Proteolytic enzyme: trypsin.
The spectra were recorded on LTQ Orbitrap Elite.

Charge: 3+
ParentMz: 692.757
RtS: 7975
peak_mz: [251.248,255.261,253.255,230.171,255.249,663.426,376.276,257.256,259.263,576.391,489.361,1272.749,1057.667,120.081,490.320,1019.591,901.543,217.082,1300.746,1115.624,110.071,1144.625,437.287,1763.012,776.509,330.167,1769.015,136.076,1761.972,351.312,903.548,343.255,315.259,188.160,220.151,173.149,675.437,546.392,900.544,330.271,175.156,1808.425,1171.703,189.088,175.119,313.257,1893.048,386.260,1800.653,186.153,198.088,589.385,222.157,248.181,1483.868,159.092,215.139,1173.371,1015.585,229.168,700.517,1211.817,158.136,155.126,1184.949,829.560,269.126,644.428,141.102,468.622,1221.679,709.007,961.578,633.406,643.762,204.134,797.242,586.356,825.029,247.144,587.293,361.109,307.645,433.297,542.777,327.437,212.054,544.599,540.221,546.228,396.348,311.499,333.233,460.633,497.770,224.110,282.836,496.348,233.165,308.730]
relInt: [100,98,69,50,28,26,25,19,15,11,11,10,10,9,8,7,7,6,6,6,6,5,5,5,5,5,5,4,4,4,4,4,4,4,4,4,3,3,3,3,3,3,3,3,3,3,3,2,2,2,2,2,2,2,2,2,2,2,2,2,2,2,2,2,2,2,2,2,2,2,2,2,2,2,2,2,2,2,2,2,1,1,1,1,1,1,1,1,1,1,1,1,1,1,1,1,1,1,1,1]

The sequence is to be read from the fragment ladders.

The neutral mass calculated from the precursor m/z 692.757 and charge 3+ is 2075.249 Da.

From the C-terminus, the y series, with water plus one proton (19.018) as its origin:
y1 376.276: +357.258 = K(+229.16)
y2 489.361: +113.085 = L/I
y3 576.391: +87.030 = S
y4 663.426: +87.035 = S
y5 776.509: +113.083 = L/I
y7 1019.591: +243.082 = a gap, perhaps D + Q, or E + N, or G + W
Delta (MH+ - last y): 1056.67 = an unresolved gap

b ladder, starting at 1.007 for a proton, read from the N-terminus:
b1 343.255: +342.248 = L/I with the terminal +229.16
b2 700.517: +357.262 = K(+229.16)
b3 829.560: +129.043 = E
b5 1057.667: +228.107 = a gap, perhaps D + L/I, or E + V, or M + P
b6 1171.703: +114.036 = N
b7 1300.746: +129.043 = E

What the steps support is (tmt)-LK(tmt)E[228.107 Da]NELSSLK(tmt); they leave the rest open. Mass does not tell L from I, so L stands for either.

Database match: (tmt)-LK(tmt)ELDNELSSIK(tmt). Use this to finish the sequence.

LD weighs 228.111, for the gap of 228.107.
Its calculated mass is 2075.245 Da, and the precursor gives 2075.249.

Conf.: 99%
Marked peaks: 376.276 -> y1, 489.361 -> y2, 576.391 -> y3, 663.426 -> y4, 776.509 -> y5, 1019.591 -> y7, 343.255 -> b1, 700.517 -> b2, 829.560 -> b3, 1057.667 -> b5, 1171.703 -> b6, 586.356 -> b6++, 1300.746 -> b7, 1483.868 -> b9-NH3, 315.259 -> a1, 230.171 -> cleaved tag